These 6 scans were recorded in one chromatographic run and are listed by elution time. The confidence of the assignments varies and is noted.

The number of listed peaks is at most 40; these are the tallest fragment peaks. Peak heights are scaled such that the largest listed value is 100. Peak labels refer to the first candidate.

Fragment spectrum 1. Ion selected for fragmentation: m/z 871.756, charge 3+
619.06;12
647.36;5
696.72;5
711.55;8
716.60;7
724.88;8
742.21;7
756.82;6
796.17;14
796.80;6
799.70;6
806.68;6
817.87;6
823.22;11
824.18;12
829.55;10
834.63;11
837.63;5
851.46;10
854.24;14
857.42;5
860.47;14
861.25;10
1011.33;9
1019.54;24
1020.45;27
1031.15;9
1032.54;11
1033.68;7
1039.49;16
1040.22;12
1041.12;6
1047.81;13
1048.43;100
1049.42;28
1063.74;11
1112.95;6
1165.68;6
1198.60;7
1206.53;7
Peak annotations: none made
Assignment: no confident match

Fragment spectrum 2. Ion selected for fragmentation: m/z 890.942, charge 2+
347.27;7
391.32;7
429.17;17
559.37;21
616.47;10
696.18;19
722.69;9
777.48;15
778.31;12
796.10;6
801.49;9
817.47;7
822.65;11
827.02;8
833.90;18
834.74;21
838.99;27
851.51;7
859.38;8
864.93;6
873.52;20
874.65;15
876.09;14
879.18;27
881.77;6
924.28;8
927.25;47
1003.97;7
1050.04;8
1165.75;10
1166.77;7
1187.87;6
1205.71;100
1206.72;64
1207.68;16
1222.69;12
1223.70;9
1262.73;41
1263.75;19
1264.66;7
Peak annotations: none made
Assignment: not identified

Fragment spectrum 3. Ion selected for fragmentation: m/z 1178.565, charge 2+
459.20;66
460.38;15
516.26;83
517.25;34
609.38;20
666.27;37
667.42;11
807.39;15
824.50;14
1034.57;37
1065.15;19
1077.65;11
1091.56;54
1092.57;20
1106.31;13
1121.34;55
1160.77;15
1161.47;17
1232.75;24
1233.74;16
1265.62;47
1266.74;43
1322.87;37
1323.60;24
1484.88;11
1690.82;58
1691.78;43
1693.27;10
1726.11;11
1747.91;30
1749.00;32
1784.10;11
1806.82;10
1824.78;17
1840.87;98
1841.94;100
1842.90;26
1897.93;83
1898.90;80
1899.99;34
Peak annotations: 459.20 y5, 460.38 y5 iso1, 666.27 b5, 667.42 b5 iso1, 807.39 y8-NH3, 824.50 y8, 1091.56 b9, 1265.62 y12, 1266.74 y12 iso1, 1690.82 y16, 1691.78 y16 iso1, 1897.93 b16, 1898.90 b16 iso1
Assignment: [Carbamidomethyl]-DIKHDPSLQPWSASYDPGSAK (very weak) or D[Carbamidomethyl]IKHDPSLQPWSASYDPGSAK (very weak)
Localization is not certain.

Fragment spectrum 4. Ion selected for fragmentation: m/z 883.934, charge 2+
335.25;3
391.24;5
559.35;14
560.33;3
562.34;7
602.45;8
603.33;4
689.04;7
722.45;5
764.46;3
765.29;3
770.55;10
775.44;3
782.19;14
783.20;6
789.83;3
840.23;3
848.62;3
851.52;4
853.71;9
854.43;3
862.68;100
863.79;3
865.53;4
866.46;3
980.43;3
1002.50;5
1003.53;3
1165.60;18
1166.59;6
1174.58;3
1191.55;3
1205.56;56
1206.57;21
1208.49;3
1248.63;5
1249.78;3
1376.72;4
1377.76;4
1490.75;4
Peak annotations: 391.24 b3, 559.35 y5, 560.33 y5 iso1, 562.34 b4, 689.04 y11++, 722.45 y6, 770.55 y12++ or b6-NH3, 851.52 y7, 980.43 y8, 1191.55 b9-NH3, 1205.56 y10, 1206.57 y10 iso1, 1208.49 b9, 1376.72 y11, 1377.76 y11 iso1
Assignment: LNYK[Carbamyl]PQEEYPDLSK (strong)
Cleavages seen: 6 of 13

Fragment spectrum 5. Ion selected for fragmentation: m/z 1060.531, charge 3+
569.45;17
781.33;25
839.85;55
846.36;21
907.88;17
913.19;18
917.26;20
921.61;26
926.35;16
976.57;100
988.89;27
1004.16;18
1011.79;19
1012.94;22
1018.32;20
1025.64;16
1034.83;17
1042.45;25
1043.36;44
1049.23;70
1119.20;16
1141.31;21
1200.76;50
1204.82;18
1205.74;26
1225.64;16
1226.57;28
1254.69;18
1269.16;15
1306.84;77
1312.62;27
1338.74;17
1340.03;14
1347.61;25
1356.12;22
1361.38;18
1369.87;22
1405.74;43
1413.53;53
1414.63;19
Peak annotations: 569.45 y5, 781.33 y7, 839.85 b16-H2O++ or b16-NH3++, 917.26 b17++, 921.61 y16++, 926.35 y8-H2O, 1004.16 b19++ or y27+++, 1025.64 y18-H2O++, 1034.83 y18++, 1141.31 y20++, 1225.64 b12, 1254.69 y22++, 1312.62 y23++, 1338.74 b13, 1347.61 y12, 1356.12 b25++, 1369.87 y24++, 1413.53 b26++
Assignment: LGVTADDVKNVIIWGNHSSTQYPDVN[Deamidated]HAK (weak) or LGVTADDVKNVIIWGNHSSTQ[Deamidated]YPDVNHAK (very weak) or LGVTADDVKNVIIWGN[Deamidated]HSSTQYPDVNHAK (very weak)
Localization is not certain.

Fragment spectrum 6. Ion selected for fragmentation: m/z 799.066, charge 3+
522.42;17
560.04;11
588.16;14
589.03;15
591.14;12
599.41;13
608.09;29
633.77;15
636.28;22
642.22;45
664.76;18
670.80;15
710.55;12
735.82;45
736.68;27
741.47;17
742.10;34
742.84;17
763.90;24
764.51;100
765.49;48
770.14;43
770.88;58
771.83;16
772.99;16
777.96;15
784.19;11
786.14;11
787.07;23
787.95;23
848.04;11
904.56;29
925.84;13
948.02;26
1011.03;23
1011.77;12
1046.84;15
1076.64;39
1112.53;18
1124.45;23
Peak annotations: 560.04 b11++, 710.55 b13++, 848.04 b15++, 904.56 b16++, 925.84 y17++, 948.02 b17++, 1011.03 b19-H2O++, 1076.64 b20++
Assignment: VAMQDATAQMAM[Carbamidomethyl]LQFISSGLPK (very weak) or VAMQDATAQM[Carbamidomethyl]AMLQFISSGLPK (very weak)
Localization is not certain.

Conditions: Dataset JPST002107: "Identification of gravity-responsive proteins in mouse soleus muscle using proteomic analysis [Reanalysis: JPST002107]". The material is from Mus musculus. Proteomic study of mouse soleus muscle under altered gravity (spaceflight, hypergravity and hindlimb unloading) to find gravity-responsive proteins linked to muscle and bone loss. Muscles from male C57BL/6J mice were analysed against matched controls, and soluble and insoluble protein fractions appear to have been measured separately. Sample conditions: strain: C57BL/6J; material: soleus muscle; treatment: hypergravity. The peptides come from proteins digested with trypsin. Tandem mass spectra were obtained on LTQ Orbitrap Elite. Fragment masses are of low resolution, good to about 0.5 m/z.